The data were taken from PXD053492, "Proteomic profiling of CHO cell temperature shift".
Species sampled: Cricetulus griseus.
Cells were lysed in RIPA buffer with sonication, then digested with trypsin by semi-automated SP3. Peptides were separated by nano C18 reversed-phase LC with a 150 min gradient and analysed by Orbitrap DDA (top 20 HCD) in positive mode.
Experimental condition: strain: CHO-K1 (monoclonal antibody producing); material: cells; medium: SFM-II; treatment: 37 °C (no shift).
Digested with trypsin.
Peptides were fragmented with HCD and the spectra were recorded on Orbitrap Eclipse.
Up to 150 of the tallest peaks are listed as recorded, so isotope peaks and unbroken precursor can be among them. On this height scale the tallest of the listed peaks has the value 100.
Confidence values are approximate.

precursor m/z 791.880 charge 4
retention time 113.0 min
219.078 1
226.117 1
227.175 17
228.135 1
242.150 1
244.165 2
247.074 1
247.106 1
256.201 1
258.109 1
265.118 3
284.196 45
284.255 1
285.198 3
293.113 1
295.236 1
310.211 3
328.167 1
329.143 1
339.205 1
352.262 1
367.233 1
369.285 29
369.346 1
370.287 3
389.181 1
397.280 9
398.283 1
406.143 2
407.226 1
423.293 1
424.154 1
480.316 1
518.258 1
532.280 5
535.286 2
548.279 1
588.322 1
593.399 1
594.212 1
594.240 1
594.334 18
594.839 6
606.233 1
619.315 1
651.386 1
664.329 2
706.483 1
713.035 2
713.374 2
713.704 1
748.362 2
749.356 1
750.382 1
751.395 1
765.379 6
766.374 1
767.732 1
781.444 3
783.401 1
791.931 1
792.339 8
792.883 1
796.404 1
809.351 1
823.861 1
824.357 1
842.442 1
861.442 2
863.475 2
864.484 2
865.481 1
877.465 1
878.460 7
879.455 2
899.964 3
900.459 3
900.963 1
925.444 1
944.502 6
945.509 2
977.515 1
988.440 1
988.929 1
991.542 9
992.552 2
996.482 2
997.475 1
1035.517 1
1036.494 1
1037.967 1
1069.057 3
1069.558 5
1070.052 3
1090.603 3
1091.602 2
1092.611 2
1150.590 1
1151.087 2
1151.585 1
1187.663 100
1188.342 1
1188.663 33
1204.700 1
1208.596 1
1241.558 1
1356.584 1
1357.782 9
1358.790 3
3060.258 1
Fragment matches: {"265.118": "a2", "293.113": "b2", "406.143": "b3-H2O", "424.154": "b3", "548.279": "y5", "619.315": "y6", "713.035": "y19^3+", "713.374": "y19^3+ 13C", "713.704": "y19^3+ 13C2", "748.362": "y7", "861.442": "y8", "899.964": "y16^2+", "900.459": "y16^2+ 13C", "900.963": "y16^2+ 13C2", "1069.057": "y19^2+", "1069.558": "y19^2+ 13C", "1070.052": "y19^2+ 13C2", "1150.590": "y20^2+", "1151.087": "y20^2+ 13C", "1151.585": "y20^2+ 13C2", "1208.596": "y11"}
ID: EYMAEQIYPQIPDHLKEAFLEASQSAR (probable, 90%)
Modifications: none
Theoretical neutral mass: 3163.5284 Da
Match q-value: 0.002
Taxon: Cricetulus griseus
Measured neutral mass: 3163.491 Da
Order not fixed by the main ion series: E1-Y2, A4-I7, P9-I11, P12-K16, E17-F19, S23-R27
Probable co-eluting peptide: ILGIPVIITEQYPK (2+), giving b2 227.175, y2 244.165, b3 284.196, b4 397.280, y3 407.226, y4 535.286, b6 593.399, y5 664.329, b7 706.483, y6 765.379, y7 878.460, y8 991.542, y10 1187.663, y12 1357.782